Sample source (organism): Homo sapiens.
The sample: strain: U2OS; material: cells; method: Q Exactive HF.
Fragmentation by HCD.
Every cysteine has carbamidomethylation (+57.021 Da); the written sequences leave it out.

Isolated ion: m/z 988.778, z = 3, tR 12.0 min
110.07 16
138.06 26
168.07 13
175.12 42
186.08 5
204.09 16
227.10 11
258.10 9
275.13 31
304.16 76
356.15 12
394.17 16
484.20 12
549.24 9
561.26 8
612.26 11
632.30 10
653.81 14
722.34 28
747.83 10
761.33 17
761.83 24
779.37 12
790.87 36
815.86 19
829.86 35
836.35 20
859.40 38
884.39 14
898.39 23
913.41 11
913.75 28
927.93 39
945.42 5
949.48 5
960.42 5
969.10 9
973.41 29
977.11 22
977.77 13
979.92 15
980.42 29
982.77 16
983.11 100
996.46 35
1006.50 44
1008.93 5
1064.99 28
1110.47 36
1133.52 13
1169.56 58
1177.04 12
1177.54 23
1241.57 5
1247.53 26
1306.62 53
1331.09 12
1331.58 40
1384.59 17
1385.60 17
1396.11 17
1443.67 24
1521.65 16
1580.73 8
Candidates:
* PEEQQSHHHHHHHHYGGLFAGAEER	very high
Explained intensity: 83%
Backbone bonds with an ion: 20 of 24
Order not fixed by the main ion series: P1-E2, G17-L18, G21-E23
Fragment ions: precursor-NH3+++ 983.11; y2 304.16; y11 1169.56; y12 1306.62; y10 1006.50; y1 175.12; y16++ 927.93; y15++ 859.40; y14++ 790.87; b9 1110.47; b13++ 829.86; y17++ 996.46; internal HH 275.13; b15++ iso1 980.42; b8 973.41; y18++ 1064.99; y23+++ iso1 913.75; y13++ 722.34; b10 1247.53; y13 1443.67; b12++ iso1 761.83; y20++ iso1 1177.54; b14++ 898.39; b7 836.35; b11 iso1 1385.60; b11 1384.59; b12++ 761.33; precursor-H2O+++ 982.77; b12 1521.65; imm H 110.07; b15++ 979.92; y12++ 653.81; y19++ 1133.52; b4 484.20; y20++ 1177.04; b23++ 1331.09; y7 779.37; b3 356.15; b5 612.26; b2 227.10; y23+++ 913.41; y6 632.30; internal HHHH 549.24; y5 561.26; y14 1580.73; y9 949.48; a8 945.42